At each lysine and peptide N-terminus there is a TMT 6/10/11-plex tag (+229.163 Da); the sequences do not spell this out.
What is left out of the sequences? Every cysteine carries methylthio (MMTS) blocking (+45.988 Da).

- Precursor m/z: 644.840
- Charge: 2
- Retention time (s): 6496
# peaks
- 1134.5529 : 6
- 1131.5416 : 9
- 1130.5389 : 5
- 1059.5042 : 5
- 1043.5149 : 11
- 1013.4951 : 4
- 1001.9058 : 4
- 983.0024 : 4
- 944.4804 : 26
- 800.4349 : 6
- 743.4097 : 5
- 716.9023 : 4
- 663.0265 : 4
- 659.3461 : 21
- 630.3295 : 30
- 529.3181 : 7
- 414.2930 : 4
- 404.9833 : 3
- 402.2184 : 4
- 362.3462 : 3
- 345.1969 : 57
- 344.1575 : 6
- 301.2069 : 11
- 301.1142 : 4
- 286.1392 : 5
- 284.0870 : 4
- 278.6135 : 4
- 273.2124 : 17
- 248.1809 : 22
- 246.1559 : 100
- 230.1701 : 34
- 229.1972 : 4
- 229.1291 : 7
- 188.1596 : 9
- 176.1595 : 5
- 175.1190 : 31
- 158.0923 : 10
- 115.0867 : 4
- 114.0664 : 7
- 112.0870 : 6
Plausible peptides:
#1 N[Deamidated]GLDLGQDAR (firm, 99%)
Chemical formula: C50[13C]4H90N15[15N]O20 | Monoisotopic mass: 1287.6622 Da | Bonds covered: 7 of 9 | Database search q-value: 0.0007 | From protein: Myosin-binding protein C, cardiac-type (MYBPC3, A0A5F9D9Z5) | Location: 1193-1202 | Neutral mass: 1287.665 Da
Marked peaks:
imm R-NH3 112.0870
y1-NH3 158.0923
y1 175.1190
y2-NH3 229.1291
cleaved tag 230.1701
y2 246.1559
internal-GLD 286.1392
internal-GQD 301.1142
y3-NH3 344.1575
b1 345.1969
b2 402.2184
b4 630.3295
y6 659.3461
b5 743.4097
b6 800.4349
y9 944.4804
b8 1043.5149

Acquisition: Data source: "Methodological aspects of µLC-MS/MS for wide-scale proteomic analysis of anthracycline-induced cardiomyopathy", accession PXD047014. In terms of species, the sample is from Oryctolagus cuniculus. Sample conditions: strain: New Zealand White; material: left ventricular myocardium; tmt channels: daunorubicin-treated and saline control, 3 animals each. The digest was prepared with trypsin. Peptides were fragmented with HCD and the spectra were recorded on Q Exactive.